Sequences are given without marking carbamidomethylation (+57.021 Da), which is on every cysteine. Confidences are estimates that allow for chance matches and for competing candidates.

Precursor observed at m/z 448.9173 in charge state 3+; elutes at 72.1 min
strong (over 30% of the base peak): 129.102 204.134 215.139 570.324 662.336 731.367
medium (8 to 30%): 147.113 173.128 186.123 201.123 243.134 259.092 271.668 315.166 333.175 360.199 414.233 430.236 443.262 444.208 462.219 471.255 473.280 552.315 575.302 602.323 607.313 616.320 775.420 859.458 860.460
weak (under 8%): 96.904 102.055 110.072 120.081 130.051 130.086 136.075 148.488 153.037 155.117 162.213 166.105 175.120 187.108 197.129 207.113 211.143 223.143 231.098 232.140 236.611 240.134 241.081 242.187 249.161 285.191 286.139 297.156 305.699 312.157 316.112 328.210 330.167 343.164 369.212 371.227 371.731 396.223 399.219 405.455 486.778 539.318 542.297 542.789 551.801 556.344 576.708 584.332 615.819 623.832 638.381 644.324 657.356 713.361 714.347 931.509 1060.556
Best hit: VGKEGVISLEEGK
Est. probability: 99%
Molecular formula: C58H101N15O21; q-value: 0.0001
Identified fragments: y1+ at 147.113; y2+ at 204.134; y3+ at 333.175; y4+ at 462.219; y5+ at 575.302; y6+ at 662.336; y7+ at 775.420; y9+ at 931.509; y10+ at 1060.556; b3+ at 285.191; b4+ at 414.233; b5+ at 471.255; b6+ at 570.324; y1-NH3+ at 130.086; y2-H2O+ at 186.123; y2-NH3+ at 187.108; y3-H2O+ at 315.166; y4-H2O+ at 444.208; y6-H2O+ at 644.324; b4-H2O+ at 396.223; b6-H2O+ at 552.315; a2+ at 129.102; a5+ at 443.262; int(IS-CO) at 173.128; int(IS) at 201.123; int(LE-CO) at 215.139; int(EE-CO) at 231.098; int(EE-H2O) at 241.081; int(LE) at 243.134; int(EE) at 259.092; int(EGV) at 286.139; int(SLE-H2O) at 312.157; int(EEG) at 316.112; int(SLE) at 330.167; E immonium at 102.055

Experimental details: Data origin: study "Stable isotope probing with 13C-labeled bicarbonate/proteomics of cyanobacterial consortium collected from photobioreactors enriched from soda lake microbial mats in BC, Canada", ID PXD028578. The protein sample was treated with trypsin for digestion. Instrument and fragmentation method: Q Exactive, HCD.